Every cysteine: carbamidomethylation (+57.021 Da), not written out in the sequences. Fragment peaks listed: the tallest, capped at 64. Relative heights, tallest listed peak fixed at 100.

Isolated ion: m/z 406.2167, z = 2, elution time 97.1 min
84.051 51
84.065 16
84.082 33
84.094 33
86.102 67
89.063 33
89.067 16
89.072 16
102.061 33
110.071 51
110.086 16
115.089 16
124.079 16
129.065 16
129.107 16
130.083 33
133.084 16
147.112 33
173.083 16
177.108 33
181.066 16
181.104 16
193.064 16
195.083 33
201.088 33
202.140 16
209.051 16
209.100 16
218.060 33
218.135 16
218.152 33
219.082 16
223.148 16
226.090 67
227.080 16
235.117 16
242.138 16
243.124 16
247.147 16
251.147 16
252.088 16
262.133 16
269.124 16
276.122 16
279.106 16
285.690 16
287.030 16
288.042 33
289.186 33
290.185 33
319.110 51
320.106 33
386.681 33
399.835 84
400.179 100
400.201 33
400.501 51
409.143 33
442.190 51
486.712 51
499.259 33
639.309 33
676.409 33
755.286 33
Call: GHEIVEK
Chance of being right: 0.30
Other candidates: nothing close
Matched peaks: 84.082 (Imm-K-NH3), 110.071 (Imm-H), 130.083 (y1-NH3), 147.112 (y1), 195.083 (b2)

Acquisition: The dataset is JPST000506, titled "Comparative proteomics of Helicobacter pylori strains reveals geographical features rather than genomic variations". Experimental condition: organism: Helicobacter pylori. Cleavage enzyme: trypsin.